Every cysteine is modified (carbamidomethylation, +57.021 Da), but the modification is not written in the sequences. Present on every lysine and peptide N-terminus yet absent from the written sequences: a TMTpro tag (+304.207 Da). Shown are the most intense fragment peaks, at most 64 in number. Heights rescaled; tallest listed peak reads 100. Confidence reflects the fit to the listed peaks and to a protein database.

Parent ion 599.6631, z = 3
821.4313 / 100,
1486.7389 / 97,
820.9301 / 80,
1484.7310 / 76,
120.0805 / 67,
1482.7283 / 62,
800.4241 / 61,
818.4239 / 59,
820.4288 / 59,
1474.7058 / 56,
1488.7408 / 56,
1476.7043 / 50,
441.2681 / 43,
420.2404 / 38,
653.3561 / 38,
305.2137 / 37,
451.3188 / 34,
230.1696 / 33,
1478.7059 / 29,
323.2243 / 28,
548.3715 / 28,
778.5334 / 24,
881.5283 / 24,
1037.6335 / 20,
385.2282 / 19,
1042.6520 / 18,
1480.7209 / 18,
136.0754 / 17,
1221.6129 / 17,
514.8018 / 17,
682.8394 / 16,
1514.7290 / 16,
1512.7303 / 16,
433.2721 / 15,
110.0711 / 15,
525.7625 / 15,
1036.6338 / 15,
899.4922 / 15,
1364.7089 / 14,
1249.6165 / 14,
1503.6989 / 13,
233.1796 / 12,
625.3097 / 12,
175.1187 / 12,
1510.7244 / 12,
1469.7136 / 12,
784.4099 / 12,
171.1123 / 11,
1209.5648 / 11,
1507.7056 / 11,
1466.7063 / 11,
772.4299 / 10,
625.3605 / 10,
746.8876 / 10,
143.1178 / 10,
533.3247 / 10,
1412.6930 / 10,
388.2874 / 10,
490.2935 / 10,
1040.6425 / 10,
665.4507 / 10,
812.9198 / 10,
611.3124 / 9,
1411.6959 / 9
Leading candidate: QGYFVEAQPK and a sodium ion in place of a proton (+21.982 Da), position not fixed by the fragments (high)
Fragment ions:
120.0805,imm. F
800.4241,b4
653.3561,b3
305.2137,intact tag
451.3188,y1
548.3715,y2
136.0754,imm. Y
1221.6129,a8
433.2721,b1
899.4922,b5
1364.7089,y9
1249.6165,b8
772.4299,a4
625.3605,a3
490.2935,b2

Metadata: Sample origin: Homo sapiens. Protein digestion was performed with trypsin. Run on Orbitrap Exploris 480, fragmented with HCD.